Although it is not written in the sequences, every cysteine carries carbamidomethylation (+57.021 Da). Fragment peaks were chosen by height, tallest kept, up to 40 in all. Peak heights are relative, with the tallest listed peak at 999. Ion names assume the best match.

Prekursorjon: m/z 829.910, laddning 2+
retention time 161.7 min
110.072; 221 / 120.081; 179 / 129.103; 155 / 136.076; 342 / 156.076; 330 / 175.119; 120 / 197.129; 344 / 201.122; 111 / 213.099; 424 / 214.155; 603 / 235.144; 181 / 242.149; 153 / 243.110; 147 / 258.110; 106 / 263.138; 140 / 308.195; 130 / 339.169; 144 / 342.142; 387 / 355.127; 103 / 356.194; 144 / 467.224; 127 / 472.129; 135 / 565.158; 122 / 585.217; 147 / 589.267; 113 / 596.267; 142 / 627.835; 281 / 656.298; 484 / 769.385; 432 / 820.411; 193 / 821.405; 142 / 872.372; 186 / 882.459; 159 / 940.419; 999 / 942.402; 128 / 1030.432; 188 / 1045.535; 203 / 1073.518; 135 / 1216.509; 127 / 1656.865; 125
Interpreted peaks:
156.08,y1 +H
213.10,y2 +G
342.14,y3 +E
656.30,y6 +SQV
769.39,y7 +I
1045.54,y9 +YL
242.15,b2 +QI
356.19,b3 +N
339.17,b3-NH3
467.22,b4-H2O
596.27,b5-H2O
1073.52,b9-NH3
214.16,a2
201.12,IS internal
110.07,imm. H
136.08,imm. Y
Plausible peptides: {"QINQ[Deamidated]EYLISQVEGH": "more likely than not", "QINQEYLISQVEGH via the M+1 peak": "less likely"}
Either deamidation, or the instrument picked a heavier isotope.
Protein's organism: Homo sapiens

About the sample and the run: The material is from Homo sapiens. Sample details: material: formalin-fixed paraffin-embedded tumor tissue; clinical group: diffuse large B-cell lymphoma; mixed: patient tumor and super-SILAC cell line standard; extract: tryptic peptides, strong anion exchange fractionation. How were the ions fragmented? By HCD.